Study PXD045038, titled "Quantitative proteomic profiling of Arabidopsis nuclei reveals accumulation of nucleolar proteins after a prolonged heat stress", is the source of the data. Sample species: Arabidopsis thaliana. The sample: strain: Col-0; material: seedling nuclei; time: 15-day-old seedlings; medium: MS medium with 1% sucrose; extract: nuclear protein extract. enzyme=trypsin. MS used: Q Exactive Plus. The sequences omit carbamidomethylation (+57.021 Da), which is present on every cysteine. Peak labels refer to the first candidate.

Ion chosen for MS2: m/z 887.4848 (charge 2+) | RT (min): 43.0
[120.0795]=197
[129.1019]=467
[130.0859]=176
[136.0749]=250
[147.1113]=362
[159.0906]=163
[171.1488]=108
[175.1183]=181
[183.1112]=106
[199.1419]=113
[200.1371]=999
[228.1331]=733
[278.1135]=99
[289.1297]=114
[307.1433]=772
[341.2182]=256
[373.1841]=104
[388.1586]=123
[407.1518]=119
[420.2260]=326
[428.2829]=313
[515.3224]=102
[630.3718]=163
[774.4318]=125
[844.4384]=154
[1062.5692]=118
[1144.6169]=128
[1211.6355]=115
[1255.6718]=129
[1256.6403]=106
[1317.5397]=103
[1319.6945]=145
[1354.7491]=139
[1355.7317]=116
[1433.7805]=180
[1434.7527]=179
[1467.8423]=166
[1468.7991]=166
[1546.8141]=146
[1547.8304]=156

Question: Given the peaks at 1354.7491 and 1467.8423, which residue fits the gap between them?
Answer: gap=113.0932; residue=leucine or isoleucine (L/I); residue mass=113.0841

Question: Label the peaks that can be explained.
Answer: 200.1371 [a2], 307.1433 [y2], 228.1331 [b2], 129.1019 [y1-H2O], 147.1113 [y1], 420.2260 [y3], 341.2182 [b3], 120.0795 [imm F], 1433.7805 [y12], 130.0859 [y1-NH3], 1467.8423 [b13], 630.3718 [y5], 1547.8304 [y13 M+1], 1546.8141 [y13], 1319.6945 [y11], 1354.7491 [b12], 1144.6169 [b10], 1062.5692 [y8]

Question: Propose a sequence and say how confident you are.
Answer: NILNGTVFREPIICK
How sure: very strong, 99%
Alternative assignments: n/a

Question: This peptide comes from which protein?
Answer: Cytosolic isocitrate dehydrogenase [NADP] (CICDH, Q9SRZ6), residues 103 to 117.